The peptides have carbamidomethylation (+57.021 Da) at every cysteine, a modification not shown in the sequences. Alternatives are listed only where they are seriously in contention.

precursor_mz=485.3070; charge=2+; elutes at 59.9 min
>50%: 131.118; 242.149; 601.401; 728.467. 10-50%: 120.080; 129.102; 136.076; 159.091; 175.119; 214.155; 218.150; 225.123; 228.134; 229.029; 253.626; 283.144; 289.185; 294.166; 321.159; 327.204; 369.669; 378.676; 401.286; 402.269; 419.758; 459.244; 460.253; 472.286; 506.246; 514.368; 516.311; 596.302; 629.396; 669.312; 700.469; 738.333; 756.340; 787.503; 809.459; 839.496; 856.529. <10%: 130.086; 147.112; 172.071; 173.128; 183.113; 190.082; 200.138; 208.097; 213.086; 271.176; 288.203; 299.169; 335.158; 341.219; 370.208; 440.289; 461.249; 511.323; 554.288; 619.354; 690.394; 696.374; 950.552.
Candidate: LQVINLAAK [99%]
Modifications: none
Monoisotopic mass: 968.6019 Da
Explained intensity: 40%
Backbone bonds with an ion: 8 of 8
Organism: Homo sapiens
Measured neutral mass: 968.599 Da
Residues whose order the peaks leave open: none
Fragment assignments:
| m/z | ion |
|---|---|
| 728.467 | y(7) |
| 242.149 | b(2) |
| 629.396 | y(6) |
| 839.496 | y(8)-NH3 |
| 516.311 | y(5) |
| 289.185 | y(3) |
| 129.102 | y(1)-H2O |
| 327.204 | internal-VIN |
| 856.529 | y(8) |
| 225.123 | b(2)-NH3 |
| 218.150 | y(2) |
| 402.269 | y(4) |
| 214.155 | a(2) |
| 341.219 | b(3) |
| 147.112 | y(1) |
| 200.138 | y(2)-H2O |
| 299.169 | internal-NLA |
| 370.208 | internal-NLAA |
| 440.289 | internal-VINL |
| 271.176 | y(3)-H2O |
| 130.086 | y(1)-NH3 |

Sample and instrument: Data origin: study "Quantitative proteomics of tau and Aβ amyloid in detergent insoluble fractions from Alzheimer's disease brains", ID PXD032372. In terms of species, the sample is from Homo sapiens. Conditions of this sample: material: frontal cortex; clinical group: Alzheimer's disease. Enzyme: trypsin. Run on Orbitrap Eclipse, fragmented with HCD.